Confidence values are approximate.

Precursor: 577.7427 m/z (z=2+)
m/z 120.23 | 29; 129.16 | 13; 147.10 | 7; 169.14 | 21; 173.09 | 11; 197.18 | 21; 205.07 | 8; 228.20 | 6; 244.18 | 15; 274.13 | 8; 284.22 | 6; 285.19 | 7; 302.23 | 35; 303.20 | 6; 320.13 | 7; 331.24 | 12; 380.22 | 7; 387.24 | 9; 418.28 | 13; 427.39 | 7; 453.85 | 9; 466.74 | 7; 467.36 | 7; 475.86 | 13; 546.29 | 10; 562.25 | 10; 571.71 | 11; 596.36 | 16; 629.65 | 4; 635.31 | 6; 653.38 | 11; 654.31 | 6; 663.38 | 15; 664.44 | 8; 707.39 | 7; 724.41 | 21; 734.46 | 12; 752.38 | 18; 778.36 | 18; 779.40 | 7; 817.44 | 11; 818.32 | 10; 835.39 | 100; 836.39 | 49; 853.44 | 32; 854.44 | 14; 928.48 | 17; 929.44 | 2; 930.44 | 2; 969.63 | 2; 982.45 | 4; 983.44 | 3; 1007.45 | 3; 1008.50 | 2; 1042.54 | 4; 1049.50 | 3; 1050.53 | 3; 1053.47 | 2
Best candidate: DGFGDTCQSPK
Reliability: near certain, 99%
Formula: C47H71N13O19S
Precursor mass error: -0.1 ppm
Intensity explained: 51%
Cleavages seen: 8 of 10
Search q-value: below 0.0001
From protein: RIKEN cDNA 2900026A02 gene (2900026A02Rik, A0A1B0GR85)
Position in protein: 815-825
Observed mass: 1153.471 Da
Peak labels: {"y1": 147.10, "y2": 244.18, "y3": 331.24, "y5": 562.25, "y6": 663.38, "y7": 778.36, "y8": 835.39, "y8(2+)": 418.28, "y9": 982.45, "b2": 173.09, "b3": 320.13, "y1-18": 129.16, "y8-18": 817.44, "b3-18": 302.23, "imm. F": 120.23, "y6 isotope": 664.44, "y7 isotope": 779.40, "y8 isotope": 836.39, "y9 isotope": 983.44}

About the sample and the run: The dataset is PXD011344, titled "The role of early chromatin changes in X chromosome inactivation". In terms of species, the sample is from Mus musculus. Experimental condition: strain: TX1072 female embryonic stem cell line or derived clone; material: embryonic stem cell nuclear extract; extract: anti-FLAG immunoprecipitation, on-bead digest. Protein cleavage by trypsin. For these measurements the instrument was Orbitrap Fusion and fragmentation was done by HCD. Fragment m/z values are accurate only to about 0.5.